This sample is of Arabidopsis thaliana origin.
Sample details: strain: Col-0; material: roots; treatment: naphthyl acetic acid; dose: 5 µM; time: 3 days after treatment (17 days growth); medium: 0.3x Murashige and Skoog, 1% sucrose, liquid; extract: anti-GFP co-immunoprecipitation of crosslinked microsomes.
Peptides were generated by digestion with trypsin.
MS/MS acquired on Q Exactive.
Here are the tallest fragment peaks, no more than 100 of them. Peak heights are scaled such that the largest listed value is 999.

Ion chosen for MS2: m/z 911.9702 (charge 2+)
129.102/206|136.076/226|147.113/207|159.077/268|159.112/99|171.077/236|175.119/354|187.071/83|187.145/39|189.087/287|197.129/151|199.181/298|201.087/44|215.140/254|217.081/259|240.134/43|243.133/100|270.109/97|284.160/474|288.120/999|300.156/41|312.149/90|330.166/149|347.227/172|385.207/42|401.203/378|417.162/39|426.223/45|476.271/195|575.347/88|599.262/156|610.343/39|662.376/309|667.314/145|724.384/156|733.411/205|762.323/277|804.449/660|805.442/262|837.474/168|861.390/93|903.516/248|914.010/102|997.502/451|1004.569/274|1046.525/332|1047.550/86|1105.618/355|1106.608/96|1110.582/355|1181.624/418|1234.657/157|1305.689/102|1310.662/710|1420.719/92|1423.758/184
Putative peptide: STLTDAETTVAASVETVK, almost certain, 99%
PTMs: none; Molecular formula: C76H131N19O32; Matched intensity: 48%; Bond coverage: 14 of 17; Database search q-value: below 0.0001; Precursor neutral mass: 1821.926 Da
Fragment annotation:
147.11: y1
347.23: y3
476.27: y4
575.35: y5
662.38: y6
733.41: y7
804.45: y8
903.52: y9
1004.57: y10
1105.62: y11
1234.66: y12
1305.69: y13
1420.72: y14
189.09: b2
129.10: y1-H2O
171.08: b2-H2O
284.16: b3-H2O
385.21: b4-H2O
270.11: internal TDA-H2O
288.12: internal TDA
330.17: internal LTD
401.20: internal LTDA
417.16: internal TDAE